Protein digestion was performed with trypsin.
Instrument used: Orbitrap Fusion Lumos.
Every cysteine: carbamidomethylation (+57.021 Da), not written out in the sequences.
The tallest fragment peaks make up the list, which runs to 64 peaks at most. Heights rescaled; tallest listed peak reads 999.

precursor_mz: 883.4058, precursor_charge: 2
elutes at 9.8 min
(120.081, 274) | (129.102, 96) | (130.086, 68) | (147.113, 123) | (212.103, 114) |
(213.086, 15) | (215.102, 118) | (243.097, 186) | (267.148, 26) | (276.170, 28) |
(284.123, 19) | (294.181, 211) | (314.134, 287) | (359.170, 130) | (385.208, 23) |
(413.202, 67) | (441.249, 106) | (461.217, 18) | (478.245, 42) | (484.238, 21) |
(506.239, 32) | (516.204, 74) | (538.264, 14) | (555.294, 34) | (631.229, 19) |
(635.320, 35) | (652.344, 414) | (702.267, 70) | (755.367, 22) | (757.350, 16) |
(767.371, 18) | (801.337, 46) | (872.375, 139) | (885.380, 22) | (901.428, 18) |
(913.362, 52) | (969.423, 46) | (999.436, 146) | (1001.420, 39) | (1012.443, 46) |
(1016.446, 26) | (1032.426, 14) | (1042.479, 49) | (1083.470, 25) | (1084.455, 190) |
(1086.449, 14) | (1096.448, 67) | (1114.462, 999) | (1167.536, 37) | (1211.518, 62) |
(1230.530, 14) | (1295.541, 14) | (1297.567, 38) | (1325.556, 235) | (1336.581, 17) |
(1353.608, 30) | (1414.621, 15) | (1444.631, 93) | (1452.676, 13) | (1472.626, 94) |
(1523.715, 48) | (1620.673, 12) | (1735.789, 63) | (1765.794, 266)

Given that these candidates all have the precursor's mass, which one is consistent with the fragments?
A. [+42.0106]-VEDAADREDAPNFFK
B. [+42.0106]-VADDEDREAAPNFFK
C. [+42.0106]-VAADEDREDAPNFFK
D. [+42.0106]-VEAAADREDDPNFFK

D
How many b and y ions does each candidate match? 10 for A, 9 for B, 10 for C and 16 for D.

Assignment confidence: 99%
Assigned peaks:
m/z 120.081: F immonium
m/z 129.102: y1-H2O
m/z 130.086: y1-NH3
m/z 147.113: y1
m/z 212.103: PN internal
m/z 213.086: DP internal
m/z 276.170: y2-H2O
m/z 294.181: y2
m/z 359.170: PNF internal
m/z 385.208: a4
m/z 413.202: b4
m/z 441.249: y3
m/z 484.238: b5
m/z 506.239: PNFF internal
m/z 516.204: DRED internal
m/z 538.264: y4-NH3
m/z 555.294: y4
m/z 635.320: y5-NH3
m/z 652.344: y5
m/z 755.367: b7
m/z 767.371: y6
m/z 999.436: b9
m/z 1096.448: b10-H2O
m/z 1114.462: b10
m/z 1167.536: y9
m/z 1211.518: b11
m/z 1297.567: a12
m/z 1325.556: b12
m/z 1336.581: y11-NH3
m/z 1353.608: y11
m/z 1444.631: a13
m/z 1472.626: b13
m/z 1765.794: parent